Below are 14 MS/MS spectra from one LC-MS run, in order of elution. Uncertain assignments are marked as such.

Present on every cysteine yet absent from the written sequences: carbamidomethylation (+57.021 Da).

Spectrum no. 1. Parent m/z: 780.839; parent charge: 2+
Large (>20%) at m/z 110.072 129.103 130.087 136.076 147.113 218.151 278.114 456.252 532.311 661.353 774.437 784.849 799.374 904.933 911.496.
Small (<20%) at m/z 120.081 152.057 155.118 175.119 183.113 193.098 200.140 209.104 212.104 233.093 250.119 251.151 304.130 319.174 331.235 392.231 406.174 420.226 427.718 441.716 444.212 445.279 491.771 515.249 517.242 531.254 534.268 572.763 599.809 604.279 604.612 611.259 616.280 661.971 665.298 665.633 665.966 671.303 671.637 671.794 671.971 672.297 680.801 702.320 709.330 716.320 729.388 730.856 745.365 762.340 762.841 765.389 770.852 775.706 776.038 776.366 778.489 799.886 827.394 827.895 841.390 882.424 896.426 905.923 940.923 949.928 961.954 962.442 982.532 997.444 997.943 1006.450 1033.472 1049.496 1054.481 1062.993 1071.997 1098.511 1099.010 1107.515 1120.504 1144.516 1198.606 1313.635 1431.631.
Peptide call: YNYSAYPGNPN(+0.98)GSR 98%
Ions assigned:
136.076: imm(Y)
175.119: y_1
250.119: a_2
278.114: b_2
319.174: y_3
517.242: y_10^2
531.254: y_5
702.320: y_7
799.374: y_8
962.442: y_9
1033.472: y_10
1120.504: y_11

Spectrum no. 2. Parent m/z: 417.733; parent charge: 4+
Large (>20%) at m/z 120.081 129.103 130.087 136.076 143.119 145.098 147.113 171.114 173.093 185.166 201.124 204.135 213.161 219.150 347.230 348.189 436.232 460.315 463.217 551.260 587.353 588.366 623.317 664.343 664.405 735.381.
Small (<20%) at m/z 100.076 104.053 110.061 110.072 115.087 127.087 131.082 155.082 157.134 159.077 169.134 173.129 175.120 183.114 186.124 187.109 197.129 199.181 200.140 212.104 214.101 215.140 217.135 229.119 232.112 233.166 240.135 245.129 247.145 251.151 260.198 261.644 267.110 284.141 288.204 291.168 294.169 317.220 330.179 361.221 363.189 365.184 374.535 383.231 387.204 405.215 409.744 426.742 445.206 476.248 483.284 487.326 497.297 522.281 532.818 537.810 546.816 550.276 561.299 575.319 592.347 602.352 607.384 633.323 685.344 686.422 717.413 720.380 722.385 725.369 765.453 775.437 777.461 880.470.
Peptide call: VLLHEKPFAGIN(+0.98)GSGK 99%
Ions assigned:
110.072: imm(H)
120.081: imm(F)
129.103: y_1-H2O
130.087: y_1-NH3
147.113: y_1
185.166: a_2
186.124: y_2-H2O
187.109: y_2-NH3
204.135: y_2
213.161: b_2
232.112: y_5^2
291.168: y_3
330.179: y_4-H2O
348.189: y_4
445.206: y_5-H2O
463.217: y_5
537.810: b_10-H2O^2
546.816: b_10^2
592.347: b_5
633.323: y_7

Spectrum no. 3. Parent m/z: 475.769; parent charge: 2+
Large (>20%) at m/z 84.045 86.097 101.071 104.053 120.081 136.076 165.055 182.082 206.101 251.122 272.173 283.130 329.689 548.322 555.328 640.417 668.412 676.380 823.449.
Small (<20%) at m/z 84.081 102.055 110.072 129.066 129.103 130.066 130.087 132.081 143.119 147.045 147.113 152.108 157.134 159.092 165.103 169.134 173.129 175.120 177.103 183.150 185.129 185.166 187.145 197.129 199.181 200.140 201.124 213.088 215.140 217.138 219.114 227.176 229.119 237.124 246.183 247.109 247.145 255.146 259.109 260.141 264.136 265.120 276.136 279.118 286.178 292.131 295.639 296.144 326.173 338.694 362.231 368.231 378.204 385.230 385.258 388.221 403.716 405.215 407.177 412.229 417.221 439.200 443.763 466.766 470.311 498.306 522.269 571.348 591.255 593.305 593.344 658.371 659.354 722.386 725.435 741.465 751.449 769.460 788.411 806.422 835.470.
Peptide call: RVEIGLTY 90%
Ions assigned:
84.045: imm(E-H2O)
86.097: imm(L/I)
102.055: imm(E)
136.076: imm(Y)
182.082: y_1
265.120: y_2-H2O
283.130: y_2
378.204: y_3-H2O
385.230: b_7^2
466.766: precursor-H2O^2
470.311: a_4
498.306: b_4
555.328: b_5
640.417: a_6
668.412: b_6
741.465: a_7
751.449: b_7-H2O
769.460: b_7

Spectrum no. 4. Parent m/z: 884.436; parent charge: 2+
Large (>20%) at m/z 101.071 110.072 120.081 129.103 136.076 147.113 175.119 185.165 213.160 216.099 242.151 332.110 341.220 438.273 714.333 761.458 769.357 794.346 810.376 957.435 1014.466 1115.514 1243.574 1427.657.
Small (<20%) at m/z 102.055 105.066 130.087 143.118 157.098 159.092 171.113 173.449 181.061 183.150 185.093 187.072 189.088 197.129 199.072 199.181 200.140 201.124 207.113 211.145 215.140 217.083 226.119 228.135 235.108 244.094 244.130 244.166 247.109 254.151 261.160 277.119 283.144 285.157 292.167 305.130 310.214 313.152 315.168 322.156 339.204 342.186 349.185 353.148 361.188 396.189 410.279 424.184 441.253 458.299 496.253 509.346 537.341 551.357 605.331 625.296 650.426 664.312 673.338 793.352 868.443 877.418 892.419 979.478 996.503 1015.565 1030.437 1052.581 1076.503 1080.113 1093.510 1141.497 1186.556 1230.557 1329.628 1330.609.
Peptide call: VIQPSGATGFGQEFSSR 99%
Ions assigned:
101.071: imm(Q)
102.055: imm(E)
120.081: imm(F)
175.119: y_1
185.165: a_2
213.160: b_2
216.099: internal SGA
313.152: internal QPS
339.204: internal IQP
341.220: b_3
349.185: y_3
410.279: a_4
438.273: b_4
496.253: y_4
625.296: y_5
714.333: y_14^2
769.357: y_15-H2O^2
793.352: y_7-NH3
810.376: y_7
1014.466: y_9
1115.514: y_10
1186.556: y_11
1243.574: y_12
1330.609: y_13
1427.657: y_14

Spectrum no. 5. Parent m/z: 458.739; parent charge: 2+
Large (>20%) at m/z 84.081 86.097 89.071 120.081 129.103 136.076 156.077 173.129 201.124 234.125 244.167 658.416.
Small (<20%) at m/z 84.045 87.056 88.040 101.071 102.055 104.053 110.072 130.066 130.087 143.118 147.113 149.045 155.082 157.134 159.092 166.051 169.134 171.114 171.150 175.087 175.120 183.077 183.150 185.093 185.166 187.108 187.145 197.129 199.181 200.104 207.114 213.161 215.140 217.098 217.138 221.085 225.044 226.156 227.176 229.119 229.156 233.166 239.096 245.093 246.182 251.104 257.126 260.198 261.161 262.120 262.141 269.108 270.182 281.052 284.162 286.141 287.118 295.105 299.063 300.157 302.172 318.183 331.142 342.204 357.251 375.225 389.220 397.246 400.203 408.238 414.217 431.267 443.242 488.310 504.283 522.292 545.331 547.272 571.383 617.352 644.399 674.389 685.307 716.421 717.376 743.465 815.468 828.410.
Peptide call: AQGLFLMH 80%
Ions assigned:
84.045: imm(Q-NH3)
86.097: imm(L/I)
101.071: imm(Q)
104.053: imm(M)
110.072: imm(H)
120.081: imm(F)
156.077: y_1
183.077: b_2-NH3
200.104: b_2
257.126: b_3
269.108: y_2-H2O
287.118: y_2
318.183: internal GLF
400.203: y_3
431.267: internal GLFL
547.272: y_4
717.376: y_6
828.410: y_7-NH3

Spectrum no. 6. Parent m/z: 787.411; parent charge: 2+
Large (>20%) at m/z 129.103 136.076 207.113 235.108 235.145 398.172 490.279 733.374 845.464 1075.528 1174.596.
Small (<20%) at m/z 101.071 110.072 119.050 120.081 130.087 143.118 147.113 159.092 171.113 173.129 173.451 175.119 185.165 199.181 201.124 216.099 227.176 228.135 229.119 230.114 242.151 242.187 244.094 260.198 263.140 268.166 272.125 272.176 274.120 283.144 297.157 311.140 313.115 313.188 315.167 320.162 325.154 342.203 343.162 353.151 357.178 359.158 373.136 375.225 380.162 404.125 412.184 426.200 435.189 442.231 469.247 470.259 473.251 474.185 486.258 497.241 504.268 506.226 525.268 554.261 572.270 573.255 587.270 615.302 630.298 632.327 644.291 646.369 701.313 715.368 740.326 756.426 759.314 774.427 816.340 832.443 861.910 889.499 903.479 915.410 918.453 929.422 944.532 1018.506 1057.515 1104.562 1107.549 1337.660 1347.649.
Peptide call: IIDQCVAQGVPFAR 99%
Ions assigned:
101.071: imm(Q)
120.081: imm(F)
175.119: y_1
199.181: a_2
227.176: b_2
342.203: b_3
470.259: b_4
473.251: y_4-NH3
490.279: y_4
630.298: b_5
646.369: y_6
774.427: y_7
845.464: y_8
944.532: y_9
1104.562: y_10
1347.649: y_12

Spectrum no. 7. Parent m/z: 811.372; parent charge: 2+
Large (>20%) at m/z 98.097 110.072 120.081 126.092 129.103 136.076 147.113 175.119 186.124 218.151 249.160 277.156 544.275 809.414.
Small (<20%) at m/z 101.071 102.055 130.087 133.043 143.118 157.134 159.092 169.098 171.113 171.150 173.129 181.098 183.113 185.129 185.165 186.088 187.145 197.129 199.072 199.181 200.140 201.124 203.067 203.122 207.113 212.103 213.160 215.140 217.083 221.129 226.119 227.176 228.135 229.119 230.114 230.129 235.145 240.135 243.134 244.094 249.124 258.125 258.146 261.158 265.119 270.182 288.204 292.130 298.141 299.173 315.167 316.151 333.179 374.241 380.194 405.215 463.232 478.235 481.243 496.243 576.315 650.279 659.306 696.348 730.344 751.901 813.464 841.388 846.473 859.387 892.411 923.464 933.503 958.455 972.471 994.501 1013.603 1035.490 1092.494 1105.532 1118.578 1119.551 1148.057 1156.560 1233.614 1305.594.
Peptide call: unidentified

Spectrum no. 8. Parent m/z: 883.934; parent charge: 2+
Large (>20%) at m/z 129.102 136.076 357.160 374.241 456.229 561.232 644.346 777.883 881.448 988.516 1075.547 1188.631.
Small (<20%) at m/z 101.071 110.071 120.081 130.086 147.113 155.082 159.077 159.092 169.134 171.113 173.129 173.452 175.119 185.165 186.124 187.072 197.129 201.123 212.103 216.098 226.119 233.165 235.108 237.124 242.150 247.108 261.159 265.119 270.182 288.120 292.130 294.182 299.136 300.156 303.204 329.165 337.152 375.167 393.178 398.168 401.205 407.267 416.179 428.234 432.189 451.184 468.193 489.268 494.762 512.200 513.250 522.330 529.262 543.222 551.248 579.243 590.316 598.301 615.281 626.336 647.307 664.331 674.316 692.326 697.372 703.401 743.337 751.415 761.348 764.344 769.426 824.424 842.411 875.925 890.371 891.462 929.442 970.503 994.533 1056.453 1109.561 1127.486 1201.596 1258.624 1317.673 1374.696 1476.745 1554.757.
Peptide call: AYTGEISPNMLTDAGVK 95%
Ions assigned:
129.102: y_1-H2O
130.086: y_1-NH3
136.076: imm(Y)
147.113: y_1
235.108: b_2
303.204: y_3
374.241: y_4
375.167: b_4-H2O
393.178: b_4
489.268: y_5
590.316: y_6
703.401: y_7
1374.696: y_13

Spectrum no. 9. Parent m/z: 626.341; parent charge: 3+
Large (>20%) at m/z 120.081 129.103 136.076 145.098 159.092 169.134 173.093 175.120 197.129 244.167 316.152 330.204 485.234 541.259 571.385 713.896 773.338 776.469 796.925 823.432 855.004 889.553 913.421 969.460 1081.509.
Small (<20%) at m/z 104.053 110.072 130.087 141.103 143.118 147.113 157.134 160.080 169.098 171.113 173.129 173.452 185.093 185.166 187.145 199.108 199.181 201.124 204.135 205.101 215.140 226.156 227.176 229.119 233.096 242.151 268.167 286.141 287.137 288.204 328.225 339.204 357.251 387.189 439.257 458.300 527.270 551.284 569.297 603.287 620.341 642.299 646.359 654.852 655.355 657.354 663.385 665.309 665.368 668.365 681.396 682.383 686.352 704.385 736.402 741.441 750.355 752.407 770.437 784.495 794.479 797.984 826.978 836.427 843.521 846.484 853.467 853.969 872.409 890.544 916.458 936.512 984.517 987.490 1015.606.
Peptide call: QPLQTLLIPVMDSHQR at M+1 99%
Ions assigned:
104.053: imm(M)
110.072: imm(H)
175.120: y_1
328.225: internal TLL
339.204: b_3
485.234: y_8^2
527.270: y_4
551.284: b_5-NH3
620.341: precursor-NH3^3
642.299: y_5
663.385: b_6-H2O
681.396: b_6
773.338: y_6
776.469: b_7-H2O
794.479: b_7
872.409: y_7
889.553: b_8-H2O
890.544: b_8-NH3
969.460: y_8

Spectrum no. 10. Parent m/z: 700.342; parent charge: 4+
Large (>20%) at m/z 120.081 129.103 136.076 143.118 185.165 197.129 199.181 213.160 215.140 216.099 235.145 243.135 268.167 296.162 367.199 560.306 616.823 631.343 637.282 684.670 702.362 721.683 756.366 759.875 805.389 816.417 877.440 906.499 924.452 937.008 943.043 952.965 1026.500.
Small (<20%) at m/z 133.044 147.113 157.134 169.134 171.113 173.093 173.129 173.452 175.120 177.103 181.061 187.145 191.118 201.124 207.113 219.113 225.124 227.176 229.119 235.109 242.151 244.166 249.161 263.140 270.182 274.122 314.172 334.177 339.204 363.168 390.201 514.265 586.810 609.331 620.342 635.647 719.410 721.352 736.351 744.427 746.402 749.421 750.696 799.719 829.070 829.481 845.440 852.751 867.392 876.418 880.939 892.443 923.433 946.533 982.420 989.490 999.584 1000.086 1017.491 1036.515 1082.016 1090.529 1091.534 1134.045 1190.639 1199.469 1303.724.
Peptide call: ELAAFSQFGSELDADTKE(+14.02)KLDQGER 40%; alternatively ELAAFSQFGSELDADTKEKLD(+14.02)QGER 15%; alternatively ELAAFSQFGSELDADTK(+14.02)EKLDQGER 15%; alternatively ELAAFSQFGSELDADTKEKLDQGE(+14.02)R 10%
Ions assigned under the best match:
120.081: imm(F)
175.120: y_1
191.118: internal AF-CO
201.124: internal LD-CO
207.113: internal FS-CO
215.140: a_2
216.099: internal SQ
219.113: internal AF
225.124: b_2-H2O
229.119: internal LD
235.109: internal FS
243.135: b_2
296.162: b_3-H2O
314.172: b_3
363.168: internal FSQ
367.199: b_4-H2O
514.265: b_5-H2O
609.331: y_10^2
635.647: y_17^3
684.670: y_18^3
702.362: y_12^2
756.366: y_20^3
759.875: y_13^2
805.389: y_21^3
816.417: y_14^2
829.070: y_22^3
852.751: y_23^3
880.939: y_15^2
924.452: y_16^2
952.965: y_17^2
1017.491: y_18-H2O^2
1026.500: y_18^2
1082.016: y_19-NH3^2
1090.529: y_19^2
1134.045: y_20^2

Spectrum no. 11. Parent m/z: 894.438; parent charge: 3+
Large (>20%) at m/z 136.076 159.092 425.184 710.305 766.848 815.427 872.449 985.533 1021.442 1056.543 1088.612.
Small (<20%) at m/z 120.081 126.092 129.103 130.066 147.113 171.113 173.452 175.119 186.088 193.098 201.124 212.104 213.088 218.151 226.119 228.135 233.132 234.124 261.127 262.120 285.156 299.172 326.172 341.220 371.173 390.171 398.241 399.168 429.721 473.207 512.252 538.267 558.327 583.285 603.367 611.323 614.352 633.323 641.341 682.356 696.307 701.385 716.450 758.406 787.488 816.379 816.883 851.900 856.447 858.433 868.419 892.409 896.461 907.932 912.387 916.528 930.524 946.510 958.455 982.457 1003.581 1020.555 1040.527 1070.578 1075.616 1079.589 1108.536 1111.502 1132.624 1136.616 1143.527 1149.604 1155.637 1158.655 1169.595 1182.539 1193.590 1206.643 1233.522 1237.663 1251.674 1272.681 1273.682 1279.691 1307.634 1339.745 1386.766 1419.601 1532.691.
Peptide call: GGLINWAQMGDPNASLPTPQPVMMR 90%
Ions assigned:
159.092: imm(W)
175.119: y_1
228.135: b_3
341.220: b_4
429.721: y_7^2
633.323: y_5
641.341: b_6
858.433: y_7
1056.543: y_9
1143.527: b_11

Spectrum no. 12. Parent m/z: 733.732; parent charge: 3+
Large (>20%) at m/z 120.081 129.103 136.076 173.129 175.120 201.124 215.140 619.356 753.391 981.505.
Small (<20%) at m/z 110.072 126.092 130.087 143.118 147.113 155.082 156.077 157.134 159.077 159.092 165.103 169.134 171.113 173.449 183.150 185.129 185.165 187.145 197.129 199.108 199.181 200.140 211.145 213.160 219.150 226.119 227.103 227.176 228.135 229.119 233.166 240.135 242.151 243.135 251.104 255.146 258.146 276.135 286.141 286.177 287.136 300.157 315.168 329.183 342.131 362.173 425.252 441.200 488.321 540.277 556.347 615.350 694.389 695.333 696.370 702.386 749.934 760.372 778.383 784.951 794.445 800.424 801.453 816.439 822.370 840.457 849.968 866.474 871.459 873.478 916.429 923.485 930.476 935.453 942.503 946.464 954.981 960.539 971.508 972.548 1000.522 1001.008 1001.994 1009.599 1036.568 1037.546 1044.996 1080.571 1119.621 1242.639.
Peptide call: VKNITPYGVFVDLGGVDGLVH 99%
Ions assigned:
110.072: imm(H)
120.081: imm(F)
136.076: imm(Y)
156.077: y_1
211.145: b_2-NH3
219.150: b_4-H2O^2
228.135: internal LGG
255.146: y_2
286.141: internal DLG
329.183: internal NIT
362.173: internal TPY
425.252: y_4
540.277: y_5
556.347: b_5
696.370: y_7
753.391: y_8
866.474: y_9
873.478: b_8
972.548: b_9
981.505: y_10
1080.571: y_11
1119.621: b_10

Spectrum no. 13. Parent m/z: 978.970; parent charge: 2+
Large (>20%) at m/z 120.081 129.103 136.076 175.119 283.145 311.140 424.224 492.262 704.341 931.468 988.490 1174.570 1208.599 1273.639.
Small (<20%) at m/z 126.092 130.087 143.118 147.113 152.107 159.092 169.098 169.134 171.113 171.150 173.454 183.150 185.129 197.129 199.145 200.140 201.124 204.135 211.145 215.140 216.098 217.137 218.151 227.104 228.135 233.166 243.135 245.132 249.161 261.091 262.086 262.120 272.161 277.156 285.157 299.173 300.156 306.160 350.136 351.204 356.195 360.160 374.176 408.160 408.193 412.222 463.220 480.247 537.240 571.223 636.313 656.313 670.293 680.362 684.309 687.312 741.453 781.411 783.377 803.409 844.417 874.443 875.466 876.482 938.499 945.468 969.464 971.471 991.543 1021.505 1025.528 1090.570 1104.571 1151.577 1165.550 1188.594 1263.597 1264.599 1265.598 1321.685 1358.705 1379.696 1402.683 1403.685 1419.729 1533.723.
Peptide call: FYIMEVWGGAVPDSVMR 99%
Ions assigned:
120.081: imm(F)
136.076: imm(Y)
143.118: internal AV-CO
159.092: imm(W)
169.134: internal VP-CO
171.113: internal AV
175.119: y_1
197.129: internal VP
217.137: internal IM-CO
228.135: internal GAV
245.132: internal IM
249.161: internal YI-CO
261.091: internal ME
277.156: internal YI
283.145: a_2
285.157: internal GGAV
306.160: y_2
311.140: b_2
360.160: internal MEV
374.176: internal IME
424.224: b_3
492.262: y_4
537.240: internal YIME
656.313: a_5
684.309: b_5
687.312: y_6-NH3
704.341: y_6
783.377: b_6
803.409: y_7
874.443: y_8
931.468: y_9
969.464: b_7
971.471: y_10-NH3
988.490: y_10
1174.570: y_11
1273.639: y_12
1402.683: y_13
1403.685: y_13 M+1
1533.723: y_14

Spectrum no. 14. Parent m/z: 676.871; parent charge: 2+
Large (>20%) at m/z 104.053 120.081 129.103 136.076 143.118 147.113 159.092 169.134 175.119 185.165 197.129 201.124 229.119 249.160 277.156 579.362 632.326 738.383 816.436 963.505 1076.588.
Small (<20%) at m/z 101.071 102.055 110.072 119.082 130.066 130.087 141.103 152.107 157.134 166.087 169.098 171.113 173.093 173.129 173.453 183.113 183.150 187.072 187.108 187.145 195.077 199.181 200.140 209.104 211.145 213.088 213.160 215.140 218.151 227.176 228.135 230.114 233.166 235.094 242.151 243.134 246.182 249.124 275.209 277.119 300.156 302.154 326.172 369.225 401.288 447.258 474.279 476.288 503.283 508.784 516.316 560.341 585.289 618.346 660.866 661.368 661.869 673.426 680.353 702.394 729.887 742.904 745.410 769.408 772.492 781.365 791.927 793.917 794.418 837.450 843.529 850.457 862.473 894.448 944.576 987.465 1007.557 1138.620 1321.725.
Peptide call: IYIFNWDILR 95%
Ions assigned:
120.081: imm(F)
136.076: imm(Y)
159.092: imm(W)
175.119: y_1
249.160: a_2
277.156: b_2
401.288: y_3
516.316: y_4
702.394: y_5
816.436: y_6
963.505: y_7
1076.588: y_8

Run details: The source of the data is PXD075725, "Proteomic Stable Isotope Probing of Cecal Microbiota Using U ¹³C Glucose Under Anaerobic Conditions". Experimental condition: organism: mouse cecal microbiota; treatment: 100% U-13C glucose labelling; medium: deoxygenated M9 medium with 0.3 g/L sodium thioglycolate; setting: anaerobic incubation. The digestion used trypsin. Spectra were acquired by HCD fragmentation; the instrument was Orbitrap Fusion Lumos.